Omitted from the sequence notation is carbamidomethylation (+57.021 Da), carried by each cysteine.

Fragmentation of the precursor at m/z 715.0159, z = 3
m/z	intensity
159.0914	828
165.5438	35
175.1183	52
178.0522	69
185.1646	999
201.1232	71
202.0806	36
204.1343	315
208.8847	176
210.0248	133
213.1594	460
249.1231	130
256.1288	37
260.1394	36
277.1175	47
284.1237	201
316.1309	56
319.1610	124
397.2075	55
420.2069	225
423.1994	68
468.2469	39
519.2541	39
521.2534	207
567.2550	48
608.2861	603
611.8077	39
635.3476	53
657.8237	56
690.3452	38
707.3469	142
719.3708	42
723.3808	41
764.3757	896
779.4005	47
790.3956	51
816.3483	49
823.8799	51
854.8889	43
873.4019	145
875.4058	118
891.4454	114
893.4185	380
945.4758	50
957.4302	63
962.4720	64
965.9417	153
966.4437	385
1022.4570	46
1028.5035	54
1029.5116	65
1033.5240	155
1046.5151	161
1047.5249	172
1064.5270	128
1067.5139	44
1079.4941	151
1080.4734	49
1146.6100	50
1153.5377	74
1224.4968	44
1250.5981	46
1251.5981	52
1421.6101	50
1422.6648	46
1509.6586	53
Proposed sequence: VLADVHSGPSTWEGVSTTDGK 99%
Mods: none; Precursor error: +1.4 ppm; Matched intensity: 67%; Cleavages seen: 12 of 20; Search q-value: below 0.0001; Residues whose order the peaks leave open: V1-L2, A3-H6, S7-G8, P9-T11, G20-K21
Peak annotations:
- immonium W, 159.0914
- a2, 185.1646
- y2, 204.1343
- b2, 213.1594
- y3, 319.1610
- y4, 420.2069
- int(ADVH), 423.1994
- y5, 521.2534
- y6, 608.2861
- b6, 635.3476
- y7, 707.3469
- y8, 764.3757
- b8, 779.4005
- y9-H2O, 875.4058
- y9, 893.4185
- b10-H2O, 945.4758
- y19-NH3^2, 957.4302
- y19^2, 965.9417
- b11-H2O, 1046.5151
- b11-H2O+i, 1047.5249
- b11, 1064.5270
- y10, 1079.4941
- b12, 1250.5981
- b12+i, 1251.5981

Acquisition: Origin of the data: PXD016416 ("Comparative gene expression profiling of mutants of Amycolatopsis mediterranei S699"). Sample organism: Amycolatopsis mediterranei S699. The sample: material: cells. The digesting enzyme was trypsin. Recorded on Q Exactive.